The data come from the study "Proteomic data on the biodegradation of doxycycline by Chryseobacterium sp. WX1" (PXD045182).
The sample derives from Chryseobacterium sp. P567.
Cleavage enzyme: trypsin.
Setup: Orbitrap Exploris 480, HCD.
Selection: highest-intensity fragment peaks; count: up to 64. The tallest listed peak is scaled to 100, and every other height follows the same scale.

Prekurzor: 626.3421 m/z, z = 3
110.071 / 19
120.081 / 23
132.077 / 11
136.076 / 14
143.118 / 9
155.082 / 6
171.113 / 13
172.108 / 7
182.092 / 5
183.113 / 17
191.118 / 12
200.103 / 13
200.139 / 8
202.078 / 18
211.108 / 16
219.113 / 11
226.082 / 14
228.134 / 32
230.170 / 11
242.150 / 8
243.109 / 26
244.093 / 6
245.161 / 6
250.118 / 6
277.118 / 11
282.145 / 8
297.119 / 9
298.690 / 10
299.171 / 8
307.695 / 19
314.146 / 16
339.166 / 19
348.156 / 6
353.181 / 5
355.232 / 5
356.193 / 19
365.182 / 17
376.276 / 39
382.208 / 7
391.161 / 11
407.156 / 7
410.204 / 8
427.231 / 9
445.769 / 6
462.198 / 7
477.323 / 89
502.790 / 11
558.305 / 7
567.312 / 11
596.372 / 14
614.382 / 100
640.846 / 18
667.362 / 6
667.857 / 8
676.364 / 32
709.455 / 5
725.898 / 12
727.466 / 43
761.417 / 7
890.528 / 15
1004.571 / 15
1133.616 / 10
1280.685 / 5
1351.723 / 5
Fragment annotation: y(1) (376.276) | y(2) (477.323) | y(3) (614.382) | y(3)^2 (307.695) | y(4) (727.466) | y(5) (890.528) | y(5)^2 (445.769) | y(6) (1004.571) | y(6)^2 (502.790) | y(7) (1133.616) | y(7)^2 (567.312) | y(8) (1280.685) | y(8)^2 (640.846) | y(9) (1351.723) | y(9)^2 (676.364) | y(10)^2 (725.898) | y(11)^2 (761.417) | b(2) (228.134) | b(3) (356.193) | b(4) (427.231) | y(3)-18 (596.372) | y(3)-18^2 (298.690) | y(4)-18 (709.455) | y(4)-18^2 (355.232) | y(7)-18^2 (558.305) | y(9)-18^2 (667.362) | y(9)-17^2 (667.857) | b(2)-17 (211.108) | b(3)-17 (339.166) | b(4)-17 (410.204) | a(2) (200.139) | int AV-28 (143.118) | int AV (171.113) | int QA-28 (172.108) | int AF-28 (191.118) | int QA (200.103) | int AF (219.113) | int EN-18 (226.082) | int AVA (242.150) | int NQ (243.109) | int EN (244.093) | int FE (277.118) | int QAV (299.171) | int NQA (314.146) | int AFE (348.156) | int FEN (391.161) | int ENY (407.156) | int AFEN (462.198) | imm. H (110.071) | imm. F (120.081) | imm. Y (136.076) | intact tag (230.170)
Peptide call: LNQAVAFENYLHTK[+229.1629]
Confidence in the match: high, 99%
Theoretical neutral mass: 1876.0046 Da
Backbone bonds with an ion: 12 of 13
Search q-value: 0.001